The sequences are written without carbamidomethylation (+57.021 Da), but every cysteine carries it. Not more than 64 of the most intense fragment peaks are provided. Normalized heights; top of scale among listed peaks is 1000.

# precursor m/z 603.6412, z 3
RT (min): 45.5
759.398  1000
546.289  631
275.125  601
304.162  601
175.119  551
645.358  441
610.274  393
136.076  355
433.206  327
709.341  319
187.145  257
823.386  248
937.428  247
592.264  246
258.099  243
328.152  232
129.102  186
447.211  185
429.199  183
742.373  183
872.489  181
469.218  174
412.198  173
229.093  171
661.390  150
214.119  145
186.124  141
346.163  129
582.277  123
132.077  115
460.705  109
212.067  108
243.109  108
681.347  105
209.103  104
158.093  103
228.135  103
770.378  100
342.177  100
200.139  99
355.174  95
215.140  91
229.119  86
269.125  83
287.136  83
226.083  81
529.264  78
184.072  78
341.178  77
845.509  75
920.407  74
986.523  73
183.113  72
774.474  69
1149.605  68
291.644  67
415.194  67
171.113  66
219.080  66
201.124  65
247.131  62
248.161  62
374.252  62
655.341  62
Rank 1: HHATYVNNLNVLEER, secure, 99%
Mods: none
Elemental formula: C78H121N25O25
Precursor error: +2.9 ppm
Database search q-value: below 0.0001
Source protein: Superoxide dismutase (SOD2, A0ABI7Z3P6)
Protein's organism: Felis catus
Measured neutral mass: 1807.902 Da
Order not shown by the fragments: none
Peak assignments: y6+ = 759.398 | y4+ = 546.289 | b2+ = 275.125 | y2+ = 304.162 | y1+ = 175.119 | y5+ = 645.358 | b5+ = 610.274 | Y immonium = 136.076 | y3+ = 433.206 | b6+ = 709.341 | b7+ = 823.386 | b8+ = 937.428 | b5-H2O+ = 592.264 | b3-H2O+ = 328.152 | b4+ = 447.211 | b4-H2O+ = 429.199 | y6-NH3+ = 742.373 | y7+ = 872.489 | b8++ = 469.218 | b7++ = 412.198 | internal NN = 229.093 | internal VN = 214.119 | internal VN-CO = 186.124 | b3+ = 346.163 | a5+ = 582.277 | b8-NH3++ = 460.705 | a6+ = 681.347 | internal HA = 209.103 | y1-NH3+ = 158.093 | internal NL = 228.135 | internal NNL = 342.177 | internal NL-CO = 200.139 | b6++ = 355.174 | y2-NH3+ = 287.136 | y4-NH3+ = 529.264 | b8-NH3+ = 920.407 | y8+ = 986.523 | y3-H2O+ = 415.194 | a2+ = 247.131

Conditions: Species: Felis catus. Recorded for this sample: material: brain tissue; health: healthy. Digestion was done with trypsin. The fragmentation method was HCD, and the measurements were made on Q Exactive HF.